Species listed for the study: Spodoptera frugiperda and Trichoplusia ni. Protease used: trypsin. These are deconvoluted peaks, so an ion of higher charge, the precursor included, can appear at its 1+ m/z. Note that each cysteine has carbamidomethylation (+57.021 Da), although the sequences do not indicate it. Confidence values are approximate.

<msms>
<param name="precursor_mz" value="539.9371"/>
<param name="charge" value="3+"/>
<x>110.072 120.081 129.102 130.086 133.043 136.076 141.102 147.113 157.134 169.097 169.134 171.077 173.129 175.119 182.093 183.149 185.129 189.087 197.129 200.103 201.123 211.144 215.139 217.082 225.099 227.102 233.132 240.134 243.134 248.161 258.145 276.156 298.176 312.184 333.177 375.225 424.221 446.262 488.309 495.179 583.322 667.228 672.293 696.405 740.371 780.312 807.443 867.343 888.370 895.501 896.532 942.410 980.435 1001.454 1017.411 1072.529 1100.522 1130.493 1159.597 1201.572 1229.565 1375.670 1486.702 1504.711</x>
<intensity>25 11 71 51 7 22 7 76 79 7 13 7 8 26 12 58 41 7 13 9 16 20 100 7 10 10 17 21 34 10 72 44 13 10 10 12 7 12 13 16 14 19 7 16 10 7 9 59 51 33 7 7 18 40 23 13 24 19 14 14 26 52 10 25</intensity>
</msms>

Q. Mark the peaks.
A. 129.102 is y1-H2O, 130.086 is y1-NH3, 147.113 is y1, 215.139 is a2, 243.134 is b2, 258.145 is y2-H2O, 276.156 is y2, 375.225 is y3, 488.309 is y4, 1130.493 is b10, 1159.597 is y10, 1375.670 is y12, 1486.702 is y13-H2O, 1504.711 is y13

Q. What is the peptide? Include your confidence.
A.
- LESEGVRDEDLVEK	99%

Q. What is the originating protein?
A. Small ribosomal subunit protein mS23 (LOC118264727, A0A9R0EH93, Spodoptera frugiperda), residues 102 to 115.